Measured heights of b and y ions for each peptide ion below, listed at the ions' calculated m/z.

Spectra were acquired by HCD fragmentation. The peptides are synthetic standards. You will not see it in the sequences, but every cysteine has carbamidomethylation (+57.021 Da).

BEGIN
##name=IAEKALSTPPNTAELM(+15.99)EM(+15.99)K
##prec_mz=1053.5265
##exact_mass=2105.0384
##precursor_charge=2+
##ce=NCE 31
185.128	17 (b2);
294.148	9 (y2);
314.171	23 (b3);
442.266	29 (b4);
513.303	58 (b5);
570.226	14 (y4);
612.335	7 (b12²⁺);
626.387	50 (b6);
683.310	7 (y5);
713.419	27 (b7);
812.353	5 (y6);
814.467	73 (b8);
1292.586	100 (y11);
1393.634	14 (y12);
1480.666	13 (y13)
END

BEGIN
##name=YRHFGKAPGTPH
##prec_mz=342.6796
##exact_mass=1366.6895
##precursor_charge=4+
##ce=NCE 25
156.077	56 (y1);
177.592	1 (y3²⁺);
229.119	29 (b3²⁺);
253.130	92 (y2);
254.629	96 (y5²⁺);
263.810	4 (b6³⁺);
287.489	19 (b7³⁺);
290.148	4 (y6²⁺);
302.653	3 (b4²⁺);
304.496	13 (y9³⁺);
319.840	20 (b8³⁺);
320.172	40 (b2);
338.847	8 (b9³⁺);
350.182	8 (y10³⁺);
354.177	7 (y3);
372.530	5 (b10³⁺);
382.706	20 (y8²⁺);
395.211	62 (b6²⁺);
402.216	6 (y11³⁺);
404.881	10 (b11³⁺);
411.199	40 (y4);
430.730	100 (b7²⁺);
456.240	21 (y9²⁺);
457.231	52 (b3);
479.256	1 (b8²⁺);
507.767	6 (b9²⁺);
508.251	51 (y5);
558.291	17 (b10²⁺);
579.289	14 (y6);
604.299	9 (b4);
661.320	17 (b5);
707.383	1 (y7);
789.415	4 (b6);
860.453	3 (b7)
END

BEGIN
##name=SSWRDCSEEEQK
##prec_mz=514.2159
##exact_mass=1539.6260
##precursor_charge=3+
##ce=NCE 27
147.113	4 (y1);
175.071	19 (b2);
259.130	1 (b4²⁺);
275.171	5 (y2);
316.643	1 (b5²⁺);
331.653	1 (y5²⁺);
375.169	1 (y6²⁺);
396.658	2 (b6²⁺);
404.214	2 (y3);
440.174	1 (b7²⁺);
455.185	1 (y7²⁺);
504.696	1 (b8²⁺);
517.252	1 (b4);
533.257	10 (y4);
569.217	1 (b9²⁺);
590.749	13 (y9²⁺);
632.279	2 (b5);
633.738	1 (b10²⁺);
662.299	8 (y5);
683.788	100 (y10²⁺);
697.768	1 (b11²⁺);
727.304	27 (y11²⁺);
749.331	7 (y6);
792.309	2 (b6);
879.341	2 (b7);
909.362	1 (y7);
1008.384	1 (b8);
1024.389	1 (y8);
1137.427	1 (b9);
1266.469	1 (b10)
END

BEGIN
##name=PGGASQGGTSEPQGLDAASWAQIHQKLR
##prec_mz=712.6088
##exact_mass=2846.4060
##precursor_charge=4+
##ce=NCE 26
155.081	1 (b2);
175.119	4 (y1);
212.103	3 (b3);
283.140	9 (b4);
288.203	1 (y2);
341.211	1 (y5²⁺);
370.172	3 (b5);
416.298	1 (y3);
497.301	1 (y8²⁺);
498.231	6 (b6);
544.357	2 (y4);
555.252	3 (b7);
565.309	1 (y15³⁺);
590.341	3 (y9²⁺);
612.274	2 (b8);
633.857	8 (y10²⁺);
640.346	100 (y17³⁺);
669.375	9 (y11²⁺);
704.894	11 (y12²⁺);
712.371	89 (y19³⁺);
762.408	26 (y13²⁺);
800.353	4 (b10);
818.950	5 (y14²⁺);
847.460	34 (y15²⁺);
922.558	2 (y7);
929.396	23 (b11);
960.016	32 (y17²⁺);
1024.537	2 (y18²⁺);
1068.053	1 (y19²⁺);
1211.529	1 (b14)
END

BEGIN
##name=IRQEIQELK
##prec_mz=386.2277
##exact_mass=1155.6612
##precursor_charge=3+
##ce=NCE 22
135.600	1 (b2²⁺);
147.113	10 (y1);
199.629	2 (b3²⁺);
259.153	4 (y4²⁺);
260.197	17 (y2);
264.150	22 (b4²⁺);
270.192	7 (b2);
315.695	3 (y5²⁺);
320.692	5 (b5²⁺);
384.722	3 (b6²⁺);
389.239	15 (y3);
398.251	8 (b3);
444.245	1 (y7²⁺);
449.243	1 (b7²⁺);
505.785	1 (b8²⁺);
517.298	69 (y4);
522.296	23 (y8²⁺);
527.294	100 (b4);
630.382	9 (y5);
640.378	15 (b5);
759.425	1 (y6);
768.436	1 (b6);
897.479	2 (b7)
END

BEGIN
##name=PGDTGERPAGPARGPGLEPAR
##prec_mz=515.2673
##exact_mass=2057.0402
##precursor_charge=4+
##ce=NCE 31
155.081	5 (b2);
175.119	3 (y1);
270.108	5 (b3);
343.209	4 (y3);
357.164	3 (b7²⁺);
370.208	1 (y7²⁺);
371.156	1 (b4);
421.546	1 (b13³⁺);
441.209	1 (b9²⁺);
469.720	1 (b10²⁺);
501.283	4 (y15³⁺);
544.297	2 (y16³⁺);
560.815	1 (y11²⁺);
563.304	10 (y17³⁺);
572.620	5 (b18³⁺);
589.325	2 (y12²⁺);
596.987	25 (y18³⁺);
604.971	1 (b19³⁺);
624.844	1 (y13²⁺);
628.650	1 (b20³⁺);
635.329	34 (y19³⁺);
654.336	100 (y20³⁺);
673.370	7 (y14²⁺);
739.410	1 (y7);
796.431	1 (y8);
858.427	1 (b18²⁺)
END